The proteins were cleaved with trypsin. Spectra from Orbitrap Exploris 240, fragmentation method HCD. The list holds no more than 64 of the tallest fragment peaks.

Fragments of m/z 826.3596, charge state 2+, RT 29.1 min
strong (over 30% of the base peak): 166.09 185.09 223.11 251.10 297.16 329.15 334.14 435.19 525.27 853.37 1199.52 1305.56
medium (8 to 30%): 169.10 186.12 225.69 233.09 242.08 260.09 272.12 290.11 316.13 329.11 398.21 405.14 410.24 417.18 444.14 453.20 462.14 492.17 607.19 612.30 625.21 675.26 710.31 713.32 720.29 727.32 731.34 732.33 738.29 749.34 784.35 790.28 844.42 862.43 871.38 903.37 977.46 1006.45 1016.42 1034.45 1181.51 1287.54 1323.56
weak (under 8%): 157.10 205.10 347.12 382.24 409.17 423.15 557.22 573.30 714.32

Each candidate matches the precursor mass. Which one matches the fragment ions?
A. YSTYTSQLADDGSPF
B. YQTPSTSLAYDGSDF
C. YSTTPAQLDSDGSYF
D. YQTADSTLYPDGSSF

C.

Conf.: 99%
Annotated peaks: {"y1": 166.09, "y2": 329.15, "internal PAQ": 297.16, "b4-H2O": 435.19, "a2": 223.11, "b2": 251.10, "internal PAQLD": 525.27, "y11": 1199.52, "b3-H2O": 334.14, "b13-H2O": 1305.56, "internal PAQL": 410.24, "b7-H2O": 731.34, "b7": 749.34, "y6": 675.26, "b8-H2O": 844.42, "b8": 862.43, "internal PAQLDS": 612.30, "y8": 903.37, "b4": 453.20, "b9": 977.46, "internal SDG-H2O": 242.08, "internal SDG": 260.09, "internal PA": 169.10, "b13": 1323.56, "y7": 790.28, "y11-H2O": 1181.51, "b2-H2O": 233.09, "internal TPAQ": 398.21, "internal SDGS": 347.12, "internal DGSY": 423.15}